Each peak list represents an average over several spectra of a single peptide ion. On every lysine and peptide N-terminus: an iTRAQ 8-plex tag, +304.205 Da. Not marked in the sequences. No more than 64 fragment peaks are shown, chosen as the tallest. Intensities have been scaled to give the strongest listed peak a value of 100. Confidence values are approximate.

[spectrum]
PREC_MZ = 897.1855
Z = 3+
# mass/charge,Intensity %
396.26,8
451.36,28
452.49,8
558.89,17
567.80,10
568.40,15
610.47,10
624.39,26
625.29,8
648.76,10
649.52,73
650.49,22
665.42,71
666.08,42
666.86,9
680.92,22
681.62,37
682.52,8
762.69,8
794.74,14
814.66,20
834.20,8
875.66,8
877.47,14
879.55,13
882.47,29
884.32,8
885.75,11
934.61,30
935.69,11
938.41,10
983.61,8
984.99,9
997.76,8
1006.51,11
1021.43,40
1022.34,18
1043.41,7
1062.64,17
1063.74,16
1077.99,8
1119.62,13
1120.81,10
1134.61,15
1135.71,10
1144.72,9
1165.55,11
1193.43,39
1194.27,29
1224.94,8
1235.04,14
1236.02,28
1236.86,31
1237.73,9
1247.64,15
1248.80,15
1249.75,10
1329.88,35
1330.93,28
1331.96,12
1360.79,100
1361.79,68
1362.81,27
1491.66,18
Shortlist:
1. IVQQMTEIIPGLQGDLPTK: 99%
Modifications: only the fixed ones; Molecular formula: C106[13C]14H205N29[15N]2O35S; Calculated mass: 2688.5345 Da; Share of listed intensity explained: 49%; Order not shown by the fragments: I1-E7, P10-L12, P17-T18
Peak annotations: b9 at 1360.79 | y3 at 649.52 | y10²⁺ at 665.42 | b9 M+1 at 1361.79 | b16²⁺ at 1021.43 | y10 at 1329.88 | y6 at 934.61 | y1 at 451.36 | y10 M+1 at 1330.93 | b9²⁺ at 680.92 | y3 M+1 at 650.49 | b12²⁺ at 814.66 | y7 at 1062.64 | b7 at 1134.61 | b8 at 1247.64 | y5 at 877.47 | y6 M+1 at 935.69 | b7 M+1 at 1135.71 | y1 M+1 at 452.49 | y13-H2O²⁺ at 834.20 | y4 at 762.69

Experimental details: The sample was sourced from Arabidopsis thaliana. Fragmentation: CID. MS2 resolution: low (0.5 m/z tolerance).